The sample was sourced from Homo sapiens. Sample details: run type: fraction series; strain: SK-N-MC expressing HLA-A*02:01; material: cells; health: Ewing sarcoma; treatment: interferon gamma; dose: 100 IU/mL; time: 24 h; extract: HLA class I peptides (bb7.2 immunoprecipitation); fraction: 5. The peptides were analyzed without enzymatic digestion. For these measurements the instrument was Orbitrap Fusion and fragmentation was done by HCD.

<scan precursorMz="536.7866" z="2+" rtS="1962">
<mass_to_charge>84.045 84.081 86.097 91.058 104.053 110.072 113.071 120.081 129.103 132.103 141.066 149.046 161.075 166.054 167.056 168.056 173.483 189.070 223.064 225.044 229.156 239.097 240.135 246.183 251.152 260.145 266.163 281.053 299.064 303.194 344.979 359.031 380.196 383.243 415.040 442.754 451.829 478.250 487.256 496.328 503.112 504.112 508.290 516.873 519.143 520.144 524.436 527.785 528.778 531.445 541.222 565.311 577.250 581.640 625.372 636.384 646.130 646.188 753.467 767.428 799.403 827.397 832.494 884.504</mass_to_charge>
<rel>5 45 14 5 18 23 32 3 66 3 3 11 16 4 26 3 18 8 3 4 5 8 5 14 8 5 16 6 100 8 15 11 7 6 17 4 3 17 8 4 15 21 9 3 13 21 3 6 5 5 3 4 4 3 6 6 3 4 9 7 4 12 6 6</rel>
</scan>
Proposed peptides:
1) GMMKELHKV (confidence 0.99)
Monoisotopic mass: 1071.5569 Da | Matched intensity: 32%
Matched peaks: 84.045 is immonium E-H2O | 84.081 is immonium K-NH3 | 86.097 is immonium L/I | 104.053 is immonium M | 110.072 is immonium H | 161.075 is a(2) | 189.070 is b(2) | 229.156 is y(2)-NH3 | 246.183 is y(2) | 380.196 is internal ELH | 383.243 is y(3) | 442.754 is y(7)²⁺ | 478.250 is b(8)²⁺ | 496.328 is y(4) | 508.290 is internal KELH | 527.785 is precursor-H2O²⁺ | 577.250 is b(5) | 625.372 is y(5) | 753.467 is y(6) | 799.403 is a(7) | 827.397 is b(7) | 884.504 is y(7)